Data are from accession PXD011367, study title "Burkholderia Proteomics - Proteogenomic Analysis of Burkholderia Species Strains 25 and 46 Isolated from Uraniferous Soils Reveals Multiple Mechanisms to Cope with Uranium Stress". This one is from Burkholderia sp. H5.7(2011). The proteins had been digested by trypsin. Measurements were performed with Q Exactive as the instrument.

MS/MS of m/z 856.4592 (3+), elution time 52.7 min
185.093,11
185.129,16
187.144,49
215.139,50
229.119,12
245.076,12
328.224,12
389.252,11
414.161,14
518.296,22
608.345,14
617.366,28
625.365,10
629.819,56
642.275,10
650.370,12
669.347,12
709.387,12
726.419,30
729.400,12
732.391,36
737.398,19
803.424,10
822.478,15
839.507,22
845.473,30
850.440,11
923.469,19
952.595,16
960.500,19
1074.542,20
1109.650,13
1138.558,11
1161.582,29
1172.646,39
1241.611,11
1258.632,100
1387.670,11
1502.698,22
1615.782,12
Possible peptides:
- TLIAGGNVLLLDEPSNDLDVETLR (prob. 0.99)
PTMs: none | Source protein: Energy-dependent translational throttle protein EttA (ettA, A0AB74D8T8) | Residues whose order the peaks leave open: T1-L2, A4-V8, T22-R24
Annotated peaks: int. PS (185.093), int. IA (185.129), a2 (187.144), b2 (215.139), int. LD (229.119), int. DE (245.076), b3 (328.224), y3 (389.252), int. PSND (414.161), y4 (518.296), y5 (617.366), y11++ (629.819), int. PSNDLD (642.275), b8-NH3 (709.387), b8 (726.419), y6 (732.391), b9-NH3 (822.478), b9 (839.507), y7 (845.473), b10 (952.595), y8 (960.500), y9 (1074.542), y10 (1161.582), y11-NH3 (1241.611), y11 (1258.632), y12 (1387.670), y13 (1502.698), y14 (1615.782)